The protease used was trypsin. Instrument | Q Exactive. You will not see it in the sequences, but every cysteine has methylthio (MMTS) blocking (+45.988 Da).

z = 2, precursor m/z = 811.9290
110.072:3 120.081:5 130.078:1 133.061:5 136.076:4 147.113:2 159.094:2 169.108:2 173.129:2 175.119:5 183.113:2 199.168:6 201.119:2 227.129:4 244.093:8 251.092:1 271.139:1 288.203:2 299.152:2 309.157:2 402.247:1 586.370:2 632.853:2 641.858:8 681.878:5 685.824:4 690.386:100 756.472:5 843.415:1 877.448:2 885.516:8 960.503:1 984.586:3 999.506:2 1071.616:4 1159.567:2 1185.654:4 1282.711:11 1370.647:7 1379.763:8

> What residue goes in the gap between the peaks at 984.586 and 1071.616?
A gap of 87.030 fits serine (S), residue mass 87.032.

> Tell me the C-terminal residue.
That is arginine (R).

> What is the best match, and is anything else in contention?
{"DQPPNSVEGLLNALR": 0.99}

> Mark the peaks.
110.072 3 unassigned
120.081 5 unassigned
130.078 1 unassigned
133.061 5 unassigned
136.076 4 unassigned
147.113 2 unassigned
159.094 2 unassigned
169.108 2 unassigned
173.129 2 unassigned
175.119 5 y1
183.113 2 unassigned
199.168 6 unassigned
201.119 2 unassigned
227.129 4 unassigned
244.093 8 b2
251.092 1 unassigned
271.139 1 unassigned
288.203 2 y2
299.152 2 unassigned
309.157 2 internal PPN
402.247 1 unassigned
586.370 2 y5
632.853 2 y12-H2O 2+
641.858 8 y12 2+
681.878 5 y13-NH3 2+
685.824 4 unassigned
690.386 100 y13 2+
756.472 5 y7
843.415 1 unassigned
877.448 2 unassigned
885.516 8 y8
960.503 1 unassigned
984.586 3 y9
999.506 2 unassigned
1071.616 4 y10
1159.567 2 unassigned
1185.654 4 y11
1282.711 11 y12
1370.647 7 unassigned
1379.763 8 y13

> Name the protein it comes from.
CYFIP related Rac1 interactor B (FAM49B, A0A8V0XSR7), residues 391 to 405.

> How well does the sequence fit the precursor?
m/z (calc) = 811.9285; error = +0.7 ppm.

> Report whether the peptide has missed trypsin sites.
No, none.

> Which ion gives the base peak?
For m/z 690.386, the assignment is y13 2+: the last 13 residues (PPNSVEGLLNALR), charge 2+.